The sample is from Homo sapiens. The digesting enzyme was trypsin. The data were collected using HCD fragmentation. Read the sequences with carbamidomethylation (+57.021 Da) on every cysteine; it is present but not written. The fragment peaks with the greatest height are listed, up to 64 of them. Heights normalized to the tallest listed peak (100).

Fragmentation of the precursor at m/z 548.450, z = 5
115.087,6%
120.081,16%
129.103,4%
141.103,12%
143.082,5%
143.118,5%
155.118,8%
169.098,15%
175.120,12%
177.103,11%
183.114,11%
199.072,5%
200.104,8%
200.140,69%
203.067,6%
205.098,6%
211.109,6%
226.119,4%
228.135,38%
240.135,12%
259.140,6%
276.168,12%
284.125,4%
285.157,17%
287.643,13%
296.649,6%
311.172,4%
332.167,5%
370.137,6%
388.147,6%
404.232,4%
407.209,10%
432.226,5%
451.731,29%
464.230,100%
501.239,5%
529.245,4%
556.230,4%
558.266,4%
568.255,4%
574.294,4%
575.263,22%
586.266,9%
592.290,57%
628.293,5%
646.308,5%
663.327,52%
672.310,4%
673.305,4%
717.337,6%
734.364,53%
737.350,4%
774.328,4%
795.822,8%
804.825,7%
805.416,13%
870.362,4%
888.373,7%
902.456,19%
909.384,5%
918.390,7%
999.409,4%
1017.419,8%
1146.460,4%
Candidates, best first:
  NLGFGGGSEENKEEGGASDPAAAQGMTR at M+1 - fairly confident, 85%
PTMs: none | Molecular formula: C110H173N35O45S | Theoretical neutral mass: 2736.2045 Da | Matched intensity: 82% | Bonds covered: 11 of 27 | Protein's organism: Homo sapiens | Order not fixed by the main ion series: N1-L2, G5-D19, P20-A21
Labelled peaks: int(AA-CO) 115.09, immonium F 120.08, int(PA-CO) 141.10, int(AA) 143.08, int(PA) 169.10, y1 175.12, int(GF-CO) 177.10, int(AQ) 200.10, a2 200.14, int(SD) 203.07, int(GF) 205.10, b2-NH3 211.11, b2 228.14, int(PAA) 240.14, y2-NH3 259.14, y2 276.17, int(DPA) 284.13, b3 285.16, y5-H2O^2+ 287.64, y5^2+ 296.65, int(PAAA) 311.17, y6^2+ 332.17, a4 404.23, y3 407.21, b4 432.23, y9^2+ 451.73, y4 464.23, b6-NH3 529.25, y5-NH3 575.26, b7-NH3 586.27, y5 592.29, y6 663.33, b8-H2O 672.31, y7-NH3 717.34, y7 734.36, y9 902.46, b19-H2O^2+ 909.38, b19^2+ 918.39